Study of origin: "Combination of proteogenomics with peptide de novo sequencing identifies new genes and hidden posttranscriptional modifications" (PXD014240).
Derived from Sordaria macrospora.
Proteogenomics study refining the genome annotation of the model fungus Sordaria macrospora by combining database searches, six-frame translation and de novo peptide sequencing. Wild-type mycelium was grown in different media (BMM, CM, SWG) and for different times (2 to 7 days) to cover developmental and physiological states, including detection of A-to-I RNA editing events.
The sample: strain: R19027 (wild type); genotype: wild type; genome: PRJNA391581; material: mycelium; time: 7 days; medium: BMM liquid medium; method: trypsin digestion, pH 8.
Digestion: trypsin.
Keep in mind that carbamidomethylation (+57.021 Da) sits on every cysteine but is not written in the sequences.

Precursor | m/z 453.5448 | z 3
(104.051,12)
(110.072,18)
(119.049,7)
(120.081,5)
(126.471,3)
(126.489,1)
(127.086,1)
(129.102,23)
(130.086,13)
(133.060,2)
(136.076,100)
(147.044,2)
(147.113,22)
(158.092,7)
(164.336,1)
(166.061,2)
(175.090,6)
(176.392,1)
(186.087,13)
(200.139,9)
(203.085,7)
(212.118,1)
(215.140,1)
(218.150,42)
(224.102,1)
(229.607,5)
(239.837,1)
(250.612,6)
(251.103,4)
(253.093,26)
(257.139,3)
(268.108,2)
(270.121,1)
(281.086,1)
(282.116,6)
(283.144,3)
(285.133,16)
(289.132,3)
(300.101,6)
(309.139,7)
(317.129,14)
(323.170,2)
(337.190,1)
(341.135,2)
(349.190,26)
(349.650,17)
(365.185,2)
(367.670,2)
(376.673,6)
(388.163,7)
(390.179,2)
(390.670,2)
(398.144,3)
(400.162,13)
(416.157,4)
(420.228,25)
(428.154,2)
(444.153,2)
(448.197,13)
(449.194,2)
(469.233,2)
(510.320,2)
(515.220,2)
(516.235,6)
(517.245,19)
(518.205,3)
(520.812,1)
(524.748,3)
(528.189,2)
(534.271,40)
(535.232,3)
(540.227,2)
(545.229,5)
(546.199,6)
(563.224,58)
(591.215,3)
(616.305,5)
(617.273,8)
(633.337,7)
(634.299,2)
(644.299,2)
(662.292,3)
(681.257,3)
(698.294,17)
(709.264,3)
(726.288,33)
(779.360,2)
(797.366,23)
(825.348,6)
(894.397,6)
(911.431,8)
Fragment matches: 104.051 = immonium M | 110.072 = immonium H | 120.081 = immonium F | 129.102 = y1-H2O | 130.086 = y1-NH3 | 136.076 = immonium Y | 147.113 = y1 | 158.092 = int NA-CO | 175.090 = int AM-CO | 186.087 = int NA | 200.139 = y2-H2O | 203.085 = int AM | 218.150 = y2 | 253.093 = int HD | 257.139 = int FH-CO | 282.116 = b4++ | 283.144 = a2 | 285.133 = int FH | 317.129 = int NAM | 349.190 = y3 | 388.163 = int NAMA | 400.162 = int FHD | 416.157 = int HDY | 420.228 = y4 | 448.197 = b3 | 516.235 = y9-NH3++ | 517.245 = y5-NH3 | 524.748 = y9++ | 534.271 = y5 | 535.232 = a4 | 563.224 = b4 | 633.337 = y6 | 698.294 = a5 | 726.288 = b5 | 797.366 = a6 | 825.348 = b6 | 894.397 = y8-NH3 | 911.431 = y8
Peptide: YFHDYVNAMAK
How sure: 0.99
Close rivals: nothing close
Modified residues: none
Chemical formula: C63H87N15O17S
Backbone bonds with an ion: 9 of 10
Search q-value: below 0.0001
Source protein: beta-glucosidase (SMACR_02293, A0A8S8ZHS7)
Location: 402-412
Order not fixed by the main ion series: Y1-F2